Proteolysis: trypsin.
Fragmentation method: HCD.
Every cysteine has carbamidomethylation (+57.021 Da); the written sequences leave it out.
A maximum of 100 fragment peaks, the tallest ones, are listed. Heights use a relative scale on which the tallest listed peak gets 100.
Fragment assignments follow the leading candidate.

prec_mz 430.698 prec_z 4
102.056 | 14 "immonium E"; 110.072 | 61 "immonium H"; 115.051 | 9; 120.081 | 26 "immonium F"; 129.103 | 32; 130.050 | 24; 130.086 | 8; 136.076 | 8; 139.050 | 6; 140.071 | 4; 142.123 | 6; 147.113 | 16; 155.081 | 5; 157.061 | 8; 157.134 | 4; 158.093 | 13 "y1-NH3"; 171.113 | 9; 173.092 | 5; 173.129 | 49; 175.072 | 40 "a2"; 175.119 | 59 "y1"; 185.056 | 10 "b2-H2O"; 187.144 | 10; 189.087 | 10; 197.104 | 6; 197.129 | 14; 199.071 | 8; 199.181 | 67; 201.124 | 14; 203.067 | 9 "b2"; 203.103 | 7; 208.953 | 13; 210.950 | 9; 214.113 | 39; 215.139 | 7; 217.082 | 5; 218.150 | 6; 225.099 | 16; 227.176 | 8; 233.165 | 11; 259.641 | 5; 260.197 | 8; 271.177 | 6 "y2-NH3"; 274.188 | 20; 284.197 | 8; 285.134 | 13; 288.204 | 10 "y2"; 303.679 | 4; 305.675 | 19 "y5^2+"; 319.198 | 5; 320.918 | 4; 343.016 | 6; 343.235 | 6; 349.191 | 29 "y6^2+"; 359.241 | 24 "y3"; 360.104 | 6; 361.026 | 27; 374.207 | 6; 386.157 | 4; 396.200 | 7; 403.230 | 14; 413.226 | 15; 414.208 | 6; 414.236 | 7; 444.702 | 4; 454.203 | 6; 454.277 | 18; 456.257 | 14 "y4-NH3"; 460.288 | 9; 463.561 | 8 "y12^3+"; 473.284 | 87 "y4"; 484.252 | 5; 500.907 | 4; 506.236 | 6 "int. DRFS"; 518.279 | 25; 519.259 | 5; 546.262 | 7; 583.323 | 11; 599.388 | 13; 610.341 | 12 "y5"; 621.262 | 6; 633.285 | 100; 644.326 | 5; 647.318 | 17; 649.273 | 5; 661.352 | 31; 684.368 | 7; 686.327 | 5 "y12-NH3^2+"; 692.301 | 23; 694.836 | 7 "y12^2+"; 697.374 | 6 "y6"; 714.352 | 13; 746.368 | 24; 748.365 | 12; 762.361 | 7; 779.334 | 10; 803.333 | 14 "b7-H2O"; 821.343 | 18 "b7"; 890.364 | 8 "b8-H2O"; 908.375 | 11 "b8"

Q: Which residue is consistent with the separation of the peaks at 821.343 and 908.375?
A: The spacing of 87.032 matches serine (S), whose residue mass is 87.032.

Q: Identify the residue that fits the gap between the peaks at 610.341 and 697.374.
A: The separation is 87.033, consistent with serine (S) at residue mass 87.032.

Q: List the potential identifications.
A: DSEADRFSDSHNALR
Confidence in the match: 0.99

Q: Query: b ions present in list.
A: b2, b7 and b8.

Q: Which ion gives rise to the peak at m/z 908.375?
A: m/z 908.375 is assigned as b8, that is, the first 8 residues (DSEADRFS), charge 1+.

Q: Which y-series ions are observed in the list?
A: y1, y2, y3, y4, y5, y6 and y12.

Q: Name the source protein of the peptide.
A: Nuclear pore membrane glycoprotein 210 (NUP210, Q8TEM1, Homo sapiens), residues 164 to 178.